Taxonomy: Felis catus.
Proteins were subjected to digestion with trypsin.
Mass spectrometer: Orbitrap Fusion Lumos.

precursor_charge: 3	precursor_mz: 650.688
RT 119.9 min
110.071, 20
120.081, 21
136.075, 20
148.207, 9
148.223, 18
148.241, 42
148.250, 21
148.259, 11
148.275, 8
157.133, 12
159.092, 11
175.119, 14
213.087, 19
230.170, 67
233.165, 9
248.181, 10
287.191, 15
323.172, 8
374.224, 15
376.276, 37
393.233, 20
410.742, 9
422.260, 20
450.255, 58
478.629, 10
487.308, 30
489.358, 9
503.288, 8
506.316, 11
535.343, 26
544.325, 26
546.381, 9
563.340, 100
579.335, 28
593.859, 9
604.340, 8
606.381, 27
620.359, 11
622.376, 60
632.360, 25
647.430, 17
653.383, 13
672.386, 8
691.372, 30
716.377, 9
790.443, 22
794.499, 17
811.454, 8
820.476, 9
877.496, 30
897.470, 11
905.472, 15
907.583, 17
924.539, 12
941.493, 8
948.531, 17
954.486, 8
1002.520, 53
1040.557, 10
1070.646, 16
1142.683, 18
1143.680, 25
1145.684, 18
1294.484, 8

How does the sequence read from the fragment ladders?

The precursor's neutral mass is 1949.042 Da, given m/z 650.688 and charge 3+.

y ladder, read from the C-terminal end, beginning with water plus a proton (19.018):
y1 175.119: +156.101 = R
y? 503.288: +328.169 = an unassigned stretch
y? 604.340: +101.052 = T
y? 691.372: +87.032 = S
y? 790.443: +99.071 = V
y? 905.472: +115.029 = D
y? 1002.520: +97.048 = P
End of the y ladder to MH+: 947.53 = an unassigned stretch

b series, N-terminal residue first, counted from a proton (1.007):
b1 287.191: +286.184 = G with the terminal +229.16
b2 374.224: +87.033 = S
b3 487.308: +113.084 = L/I
b? 820.476: +333.168 = an unassigned stretch
b? 877.496: +57.020 = G
b? 948.531: +71.035 = A

Partial sequence: (tmt)-GSL[gap 333.168]GAPDVST[gap 328.169]R. Read L as L or I.

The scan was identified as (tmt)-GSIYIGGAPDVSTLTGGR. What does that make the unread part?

333.168 Da is YIG, whose residues add up to 333.169.
328.169 Da is LTGG, whose residues add up to 328.175.
Whole peptide: calculated 1949.042 Da, measured 1949.042.

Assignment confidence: 99%
Peak assignments:
230.170 tag ion
1002.520 y10
877.496 b7
487.308 b3
691.372 y7
632.360 b4-H2O
790.443 y8
136.075 imm. Y
948.531 b8
287.191 b1
905.472 y9
374.224 b2
175.119 y1
820.476 b6
604.340 y6
503.288 y5